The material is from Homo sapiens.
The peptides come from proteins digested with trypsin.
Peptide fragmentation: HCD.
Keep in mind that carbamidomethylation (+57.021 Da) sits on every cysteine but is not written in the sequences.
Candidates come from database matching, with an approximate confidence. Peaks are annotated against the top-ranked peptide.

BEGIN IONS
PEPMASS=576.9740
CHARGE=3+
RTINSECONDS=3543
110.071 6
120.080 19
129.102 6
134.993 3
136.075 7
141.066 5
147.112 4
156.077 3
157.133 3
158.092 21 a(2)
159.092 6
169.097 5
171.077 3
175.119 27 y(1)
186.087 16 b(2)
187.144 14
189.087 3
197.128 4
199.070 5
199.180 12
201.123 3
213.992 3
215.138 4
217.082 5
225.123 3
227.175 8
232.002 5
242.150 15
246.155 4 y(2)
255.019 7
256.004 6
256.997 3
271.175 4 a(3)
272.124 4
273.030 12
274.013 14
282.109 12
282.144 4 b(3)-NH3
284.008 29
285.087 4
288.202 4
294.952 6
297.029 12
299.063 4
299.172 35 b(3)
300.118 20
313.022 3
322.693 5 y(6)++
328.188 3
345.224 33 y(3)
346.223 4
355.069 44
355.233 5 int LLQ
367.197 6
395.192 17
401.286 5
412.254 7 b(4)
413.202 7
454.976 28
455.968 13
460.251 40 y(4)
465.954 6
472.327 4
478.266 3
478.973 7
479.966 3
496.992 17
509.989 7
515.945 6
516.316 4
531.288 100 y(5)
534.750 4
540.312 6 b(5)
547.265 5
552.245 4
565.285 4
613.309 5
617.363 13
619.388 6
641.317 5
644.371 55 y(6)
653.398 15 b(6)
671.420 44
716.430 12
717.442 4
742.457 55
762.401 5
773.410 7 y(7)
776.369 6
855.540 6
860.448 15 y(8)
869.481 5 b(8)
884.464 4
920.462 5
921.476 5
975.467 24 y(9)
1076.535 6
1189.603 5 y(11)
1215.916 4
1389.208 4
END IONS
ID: NALLQLTDSQ(deam)IADVAR (confident, 99%)
Mods: deamidation on Q10; Calculated monoisotopic mass: 1727.9054 Da; Precursor mass error: -3.0 ppm; Explained intensity: 39%; Bond coverage: 14 of 15; From protein: U5 small nuclear ribonucleoprotein 200 kDa helicase (SNRNP200, O75643); Location: 1994-2009; Order taken from the database: N1-A2